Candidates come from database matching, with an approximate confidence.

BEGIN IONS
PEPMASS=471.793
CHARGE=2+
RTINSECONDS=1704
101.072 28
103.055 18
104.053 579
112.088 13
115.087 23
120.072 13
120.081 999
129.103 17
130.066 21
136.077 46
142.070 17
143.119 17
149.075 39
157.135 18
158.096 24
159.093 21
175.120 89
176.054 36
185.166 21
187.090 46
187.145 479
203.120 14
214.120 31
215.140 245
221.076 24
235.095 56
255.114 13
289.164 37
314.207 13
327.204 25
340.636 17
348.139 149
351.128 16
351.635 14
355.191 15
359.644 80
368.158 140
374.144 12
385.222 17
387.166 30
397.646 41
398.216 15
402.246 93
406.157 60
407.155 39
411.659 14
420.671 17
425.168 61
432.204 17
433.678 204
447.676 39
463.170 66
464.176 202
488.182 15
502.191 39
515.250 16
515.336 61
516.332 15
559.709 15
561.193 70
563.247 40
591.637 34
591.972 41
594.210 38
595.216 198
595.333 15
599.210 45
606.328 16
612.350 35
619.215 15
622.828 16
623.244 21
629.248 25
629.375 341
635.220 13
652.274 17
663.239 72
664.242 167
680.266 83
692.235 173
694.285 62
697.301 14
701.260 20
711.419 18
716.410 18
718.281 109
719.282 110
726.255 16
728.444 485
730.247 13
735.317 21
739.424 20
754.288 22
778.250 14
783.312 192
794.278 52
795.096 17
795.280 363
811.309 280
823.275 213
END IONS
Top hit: TLVNILNR
Estimated probability: 0.99
Runners-up: none in contention
Calculated monoisotopic mass: 941.5658 Da
Intensity explained: 24%
Cleavages seen: 6 of 7
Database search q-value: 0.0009
Protein: Flagellar motor switch protein FliG (fliG, A0A6N7INC1)
Residues: 198-205
Precursor neutral mass: 941.571 Da
Fragment ions: {"y6": 728.444, "a2": 187.145, "y5": 629.375, "b2": 215.140, "y3": 402.246, "y1": 175.120, "y4": 515.336, "y2": 289.164, "y5-NH3": 612.350, "LVN internal": 327.204, "y6-NH3": 711.419, "y3-NH3": 385.222, "R-NH3 immonium": 112.088, "b3": 314.207}

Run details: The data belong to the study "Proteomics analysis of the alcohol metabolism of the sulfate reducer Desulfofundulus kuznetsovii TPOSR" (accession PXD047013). Sample: Desulfofundulus sp. TPOSR. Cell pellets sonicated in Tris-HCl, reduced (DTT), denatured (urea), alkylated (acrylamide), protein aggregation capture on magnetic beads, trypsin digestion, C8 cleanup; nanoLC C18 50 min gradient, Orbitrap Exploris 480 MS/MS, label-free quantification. Proteins were cut into peptides with trypsin. The measurements used Orbitrap Exploris 480 as the mass spectrometer and HCD for fragmentation.